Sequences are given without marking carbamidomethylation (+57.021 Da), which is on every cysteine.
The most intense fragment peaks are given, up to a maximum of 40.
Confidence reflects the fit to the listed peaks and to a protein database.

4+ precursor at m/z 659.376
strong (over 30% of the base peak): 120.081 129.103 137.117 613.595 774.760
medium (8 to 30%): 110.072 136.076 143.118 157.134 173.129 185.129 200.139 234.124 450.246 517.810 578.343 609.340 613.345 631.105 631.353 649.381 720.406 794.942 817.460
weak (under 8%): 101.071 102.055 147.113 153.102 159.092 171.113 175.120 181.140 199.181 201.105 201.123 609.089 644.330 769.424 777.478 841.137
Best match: LAKYNQLLRIEEELGSKAKFAGR
Probability: 0.90
Mods: none
Share of listed intensity explained: 53%
Bond coverage: 10 of 22
Source protein: Alpha-enolase (ENO1, P06733)
Species: Homo sapiens
What each peak is: 175.12 is y1, 450.25 is y4, 578.34 is y5, 649.38 is y6, 777.48 is y7, 517.81 is y10^2, 720.41 is y19^3, 774.76 is y20^3, 817.46 is y21^3, 613.35 is y21^4, 841.14 is y22^3, 631.11 is y22^4, 185.13 is b2, 157.13 is a2, 101.07 is Q immonium, 102.06 is E immonium, 120.08 is F immonium, 136.08 is Y immonium, 613.60 is y21^4 13C, 631.35 is y22^4 13C

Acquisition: The sample analysed here came from Homo sapiens. Sample details: material: cell lysate; method: SILAC, Q Exactive; silac pair: MCF-10A vs MCF-7. Enzyme used for proteolysis: trypsin. The data were collected using HCD fragmentation.